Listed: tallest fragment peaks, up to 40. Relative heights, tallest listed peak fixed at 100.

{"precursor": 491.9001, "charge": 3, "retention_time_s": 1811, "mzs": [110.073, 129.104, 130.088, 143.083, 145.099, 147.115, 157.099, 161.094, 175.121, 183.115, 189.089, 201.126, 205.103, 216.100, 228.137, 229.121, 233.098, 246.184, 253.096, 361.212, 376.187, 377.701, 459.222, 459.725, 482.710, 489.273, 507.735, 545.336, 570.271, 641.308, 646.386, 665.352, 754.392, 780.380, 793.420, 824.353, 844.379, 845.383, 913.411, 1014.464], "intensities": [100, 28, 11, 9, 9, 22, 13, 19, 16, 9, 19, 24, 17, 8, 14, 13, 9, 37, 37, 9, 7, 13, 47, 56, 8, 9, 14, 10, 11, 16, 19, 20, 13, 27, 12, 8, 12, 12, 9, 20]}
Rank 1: INTMTDDGHLNDK
Posterior probability: 99%
Next best: none in contention
Modified residues: none; Precursor mass error: +14.8 ppm; Matched intensity: 37%; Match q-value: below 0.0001; Observed mass: 1472.678 Da; Order not fixed by the main ion series: I1-N2, T3-M4, D6-H9, N11-D12
Fragment matches:
- y1, 147.115
- y3, 376.187
- y4, 489.273
- y8, 913.411
- y9, 1014.464
- y9 2+, 507.735
- b2, 228.137
- y1-H2O, 129.104
- y1-NH3, 130.088
- y6-H2O, 665.352
- y7-H2O, 780.380
- imm. H, 110.073

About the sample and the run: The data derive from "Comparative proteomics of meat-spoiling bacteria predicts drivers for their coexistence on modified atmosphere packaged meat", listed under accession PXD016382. The sample: material: bacterial cells; medium: meat simulation medium; time: exponential growth phase. The protease here was trypsin. Data were collected with HCD fragmentation on Q Exactive HF-X.